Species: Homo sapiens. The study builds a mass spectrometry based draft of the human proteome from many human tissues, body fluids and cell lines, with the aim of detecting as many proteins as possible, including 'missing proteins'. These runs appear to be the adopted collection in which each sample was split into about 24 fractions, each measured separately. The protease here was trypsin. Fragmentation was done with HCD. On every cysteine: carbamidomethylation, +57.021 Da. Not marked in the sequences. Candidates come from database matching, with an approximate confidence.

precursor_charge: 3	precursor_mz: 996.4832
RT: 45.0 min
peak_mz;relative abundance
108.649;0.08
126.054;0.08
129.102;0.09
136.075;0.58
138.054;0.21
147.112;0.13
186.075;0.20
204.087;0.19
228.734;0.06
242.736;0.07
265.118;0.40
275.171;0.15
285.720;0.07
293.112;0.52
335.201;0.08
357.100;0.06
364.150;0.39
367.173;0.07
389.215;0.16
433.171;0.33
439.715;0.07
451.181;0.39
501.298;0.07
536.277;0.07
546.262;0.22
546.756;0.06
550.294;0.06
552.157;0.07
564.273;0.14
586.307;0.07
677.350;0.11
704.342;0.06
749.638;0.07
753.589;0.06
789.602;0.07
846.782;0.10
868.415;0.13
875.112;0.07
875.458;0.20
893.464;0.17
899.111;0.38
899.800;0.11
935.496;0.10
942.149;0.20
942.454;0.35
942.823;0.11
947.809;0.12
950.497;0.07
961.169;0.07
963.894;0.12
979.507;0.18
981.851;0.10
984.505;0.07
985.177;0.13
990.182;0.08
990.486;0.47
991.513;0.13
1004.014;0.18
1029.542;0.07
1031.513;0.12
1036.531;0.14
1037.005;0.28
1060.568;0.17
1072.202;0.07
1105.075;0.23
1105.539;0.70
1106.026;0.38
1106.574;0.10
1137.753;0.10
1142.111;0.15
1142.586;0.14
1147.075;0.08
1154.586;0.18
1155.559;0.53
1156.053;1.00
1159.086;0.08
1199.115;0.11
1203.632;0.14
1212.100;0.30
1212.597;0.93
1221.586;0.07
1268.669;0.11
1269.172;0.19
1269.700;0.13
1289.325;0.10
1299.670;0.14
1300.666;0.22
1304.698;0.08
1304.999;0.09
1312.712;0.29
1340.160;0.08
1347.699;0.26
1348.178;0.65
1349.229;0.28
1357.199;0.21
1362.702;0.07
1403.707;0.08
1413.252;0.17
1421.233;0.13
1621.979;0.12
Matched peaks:
m/z 147.11: y1 +K
m/z 275.17: y2 +Q
m/z 389.22: y3 +N
m/z 704.34: y6 +NSN
m/z 1037.01: y17^2
m/z 1105.54: y18^2 +H
m/z 1156.05: y19^2 +T
m/z 1212.60: y20^2 +L
m/z 1348.18: y23^2 +ASI
m/z 293.11: b2 +YE
m/z 364.15: b3 +A
m/z 451.18: b4 +S
m/z 564.27: b5 +I
m/z 677.35: b6 +L
m/z 875.46: b15^2
m/z 129.10: y1-18
m/z 546.76: y9-17^2
m/z 1403.71: y24-18^2
m/z 433.17: b4-18
m/z 546.26: b5-18
m/z 265.12: a2
m/z 990.49: p-18^3
m/z 136.08: Imm-Y
Suggested sequence: YEASILTHDSSIRYLQ[+0.9840]EIYNSNNQK
Posterior probability: 45%
Lower-ranked matches: YEASILTHDSSIRYLQEIYNSN[+0.9840]NQK, probability 25%; YEASILTHDSSIRYLQEIYN[+0.9840]SNNQK, probability 25%
Positional isomers that this scan does not fully resolve.
Neutral mass: 2986.428 Da